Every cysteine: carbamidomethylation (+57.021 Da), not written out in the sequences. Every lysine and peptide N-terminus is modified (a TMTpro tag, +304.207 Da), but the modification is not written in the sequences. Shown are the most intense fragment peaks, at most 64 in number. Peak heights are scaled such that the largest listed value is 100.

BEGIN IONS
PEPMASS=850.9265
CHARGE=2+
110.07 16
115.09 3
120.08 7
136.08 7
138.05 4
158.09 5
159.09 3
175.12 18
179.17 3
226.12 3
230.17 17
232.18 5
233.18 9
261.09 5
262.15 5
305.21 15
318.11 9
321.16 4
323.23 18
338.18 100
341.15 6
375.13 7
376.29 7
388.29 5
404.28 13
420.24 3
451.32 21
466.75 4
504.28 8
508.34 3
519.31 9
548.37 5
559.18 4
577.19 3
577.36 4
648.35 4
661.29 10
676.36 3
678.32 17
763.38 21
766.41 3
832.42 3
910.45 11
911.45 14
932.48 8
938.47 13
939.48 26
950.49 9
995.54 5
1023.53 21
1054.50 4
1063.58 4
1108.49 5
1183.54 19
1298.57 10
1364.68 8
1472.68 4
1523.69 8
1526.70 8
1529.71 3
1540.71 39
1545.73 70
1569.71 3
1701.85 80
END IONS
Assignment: VDEDFIPQDYR (prob. 99%)
PTMs: only the fixed ones | Molecular formula: C70[13C]7H114N16[15N]2O25 | Theoretical neutral mass: 1699.8378 Da | Share of listed intensity explained: 37% | Bonds covered: 8 of 10 | From protein: Cytokine receptor-like factor 3 (CRLF3, A0A9F2N6W2) | Location: 198-208 | Precursor neutral mass: 1699.838 Da
Peak annotations:
- 338.18: y2
- 1023.53: b6
- 763.38: b4
- 175.12: y1
- 678.32: y5
- 305.21: tag ion
- 404.28: b1
- 938.47: y7
- 910.45: b5
- 661.29: y5-NH3
- 519.31: b2
- 376.29: a1
- 136.08: immonium Y
- 120.08: immonium F
- 341.15: internal PQD
- 158.09: y1-NH3
- 995.54: a6
- 648.35: b3
- 321.16: y2-NH3

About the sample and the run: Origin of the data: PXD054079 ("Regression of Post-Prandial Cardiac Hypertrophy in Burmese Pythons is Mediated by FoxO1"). The sample material stems from Python bivittatus. The sample: material: heart ventricle tissue; mixed: pooled feeding timepoints (TMT multiplex). Enzymatic digestion was performed using trypsin. Data were collected on Q Exactive HF-X. These are deconvoluted peaks, so an ion of higher charge, the precursor included, can appear at its 1+ m/z.